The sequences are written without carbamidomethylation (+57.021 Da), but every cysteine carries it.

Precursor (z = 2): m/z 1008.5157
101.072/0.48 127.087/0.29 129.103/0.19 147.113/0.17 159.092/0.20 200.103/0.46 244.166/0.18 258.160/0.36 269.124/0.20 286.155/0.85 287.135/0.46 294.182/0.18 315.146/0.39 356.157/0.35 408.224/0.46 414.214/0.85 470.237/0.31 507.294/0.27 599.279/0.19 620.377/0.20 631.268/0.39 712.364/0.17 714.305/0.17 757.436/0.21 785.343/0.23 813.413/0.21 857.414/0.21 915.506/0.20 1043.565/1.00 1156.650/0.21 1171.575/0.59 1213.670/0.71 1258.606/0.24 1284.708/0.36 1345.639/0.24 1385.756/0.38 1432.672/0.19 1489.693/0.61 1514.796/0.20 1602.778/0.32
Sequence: [Carbamyl]-GVSSQETAGIGASAHLVNFK
Posterior probability: 99%
Molecular formula: C86H138N26O30; Calculated monoisotopic mass: 2015.0072 Da; Matched intensity: 55%; Source protein: Nicotinamide phosphoribosyltransferase (NAMPT, P43490); Protein positions: 197-216; Observed mass: 2015.017 Da
Peak assignments: 101.072 is Q immonium, 129.103 is y1-H2O, 147.113 is y1, 200.103 is b2, 269.124 is b3-H2O, 287.135 is b3, 294.182 is y2, 356.157 is b4-H2O, 408.224 is y3, 507.294 is y4, 620.377 is y5, 631.268 is b6, 714.305 is b7-H2O, 757.436 is y6, 785.343 is b8-H2O, 813.413 is y16-NH3²⁺, 915.506 is y8, 1043.565 is y10, 1156.650 is y11, 1213.670 is y12, 1284.708 is y13, 1385.756 is y14, 1514.796 is y15
Likely also present: VWQLGSSSPNFTLEGHEK [z=2] - 286.155 is b2, 414.214 is b3, 470.237 is y4, 599.279 is y5, 712.364 is y6, 1171.575 is y10, 1258.606 is y11, 1345.639 is y12, 1432.672 is y13, 1489.693 is y14, 1602.778 is y15

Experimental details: Source species: Homo sapiens. The sample: material: bladder tissue; method: LC-MS/MS, Q Exactive HF. Protein cleavage by trypsin. Ion dissociation was performed by HCD.